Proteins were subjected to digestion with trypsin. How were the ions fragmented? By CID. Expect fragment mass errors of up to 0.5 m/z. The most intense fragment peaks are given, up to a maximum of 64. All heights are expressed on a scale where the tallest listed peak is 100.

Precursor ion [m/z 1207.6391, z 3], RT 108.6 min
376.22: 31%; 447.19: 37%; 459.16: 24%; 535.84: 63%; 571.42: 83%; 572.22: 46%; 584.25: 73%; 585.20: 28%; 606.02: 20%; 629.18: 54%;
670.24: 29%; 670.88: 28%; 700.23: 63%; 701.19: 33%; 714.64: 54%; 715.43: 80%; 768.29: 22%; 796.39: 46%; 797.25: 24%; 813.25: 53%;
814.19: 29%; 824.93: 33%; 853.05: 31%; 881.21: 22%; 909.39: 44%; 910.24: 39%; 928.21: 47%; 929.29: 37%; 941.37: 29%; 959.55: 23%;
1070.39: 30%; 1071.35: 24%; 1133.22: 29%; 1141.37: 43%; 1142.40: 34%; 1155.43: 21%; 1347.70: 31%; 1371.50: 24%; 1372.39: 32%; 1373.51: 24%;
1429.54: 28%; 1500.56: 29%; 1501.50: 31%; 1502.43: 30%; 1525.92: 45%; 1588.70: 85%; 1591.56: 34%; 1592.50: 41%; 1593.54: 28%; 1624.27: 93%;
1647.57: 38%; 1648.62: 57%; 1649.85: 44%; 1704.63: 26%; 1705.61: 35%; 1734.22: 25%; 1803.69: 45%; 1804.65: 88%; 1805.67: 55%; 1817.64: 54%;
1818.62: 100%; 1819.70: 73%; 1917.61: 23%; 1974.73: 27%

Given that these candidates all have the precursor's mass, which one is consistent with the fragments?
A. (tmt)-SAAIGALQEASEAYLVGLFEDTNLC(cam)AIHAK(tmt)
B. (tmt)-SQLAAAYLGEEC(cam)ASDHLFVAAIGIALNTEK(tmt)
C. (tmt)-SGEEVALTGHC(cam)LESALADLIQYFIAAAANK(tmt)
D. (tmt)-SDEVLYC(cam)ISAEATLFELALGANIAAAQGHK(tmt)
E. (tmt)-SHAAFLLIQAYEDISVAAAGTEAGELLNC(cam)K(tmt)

Answer: A ((tmt)-SAAIGALQEASEAYLVGLFEDTNLC(cam)AIHAK(tmt)).

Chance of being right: 99%
Annotated peaks:
376.22  y1
447.19  y2
584.25  y3
768.29  y5
928.21  y6
1155.43  y8
1371.50  y10
1500.56  y11
1647.57  y12
881.21  y13++
1817.64  y14
909.39  y14++
459.16  b3
629.18  b5
700.23  b6
813.25  b7
941.37  b8
1070.39  b9
1141.37  b10
1591.56  b14
1704.63  b15
853.05  b15++
1803.69  b16
1347.70  b24++
585.20  y3 iso1
701.19  b6 iso1
814.19  b7 iso1
1071.35  b9 iso1
1142.40  b10 iso1
1501.50  y11 iso1
1592.50  b14 iso1